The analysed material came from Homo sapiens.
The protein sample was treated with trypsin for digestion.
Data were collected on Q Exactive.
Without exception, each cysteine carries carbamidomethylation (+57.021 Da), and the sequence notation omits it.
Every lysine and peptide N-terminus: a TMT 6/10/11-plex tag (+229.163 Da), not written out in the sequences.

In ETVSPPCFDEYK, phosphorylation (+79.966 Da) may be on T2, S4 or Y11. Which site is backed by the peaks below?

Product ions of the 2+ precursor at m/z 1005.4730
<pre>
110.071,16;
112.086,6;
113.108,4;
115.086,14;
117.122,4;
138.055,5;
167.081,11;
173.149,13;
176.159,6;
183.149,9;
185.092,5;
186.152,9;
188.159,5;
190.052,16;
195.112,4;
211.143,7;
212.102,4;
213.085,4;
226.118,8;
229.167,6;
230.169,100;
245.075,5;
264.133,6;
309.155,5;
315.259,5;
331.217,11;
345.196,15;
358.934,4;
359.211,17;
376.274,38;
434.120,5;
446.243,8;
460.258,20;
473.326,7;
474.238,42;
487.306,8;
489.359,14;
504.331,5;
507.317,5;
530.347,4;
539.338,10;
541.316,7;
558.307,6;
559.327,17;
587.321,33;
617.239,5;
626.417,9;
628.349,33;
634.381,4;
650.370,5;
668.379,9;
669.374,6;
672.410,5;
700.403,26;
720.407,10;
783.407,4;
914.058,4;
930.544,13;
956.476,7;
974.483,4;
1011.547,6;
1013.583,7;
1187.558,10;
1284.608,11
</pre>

The observation of b2+ at 460.258 and b3+ at 559.327 is consistent with S4 and inconsistent with T2. y2+ at 539.338, y7+ at 1187.558 and y8+ at 1284.608 can be explained by S4 but not by Y11. The modification is placed on S4, which gives ETVS(ph)PPCFDEYK.

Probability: 99%
Fragment matches: 230.169 [intact tag]; 331.217 [a1+]; 359.211 [b1+]; 376.274 [y1+]; 460.258 [b2+]; 539.338 [y2+]; 541.316 [b3-H2O+]; 559.327 [b3+]; 617.239 [internal PPCFD]; 628.349 [b4-H3PO4+]; 650.370 [y3-H2O+]; 668.379 [y3+]; 783.407 [y4+]; 956.476 [parent-H3PO4++]; 1187.558 [y7+]; 1284.608 [y8+]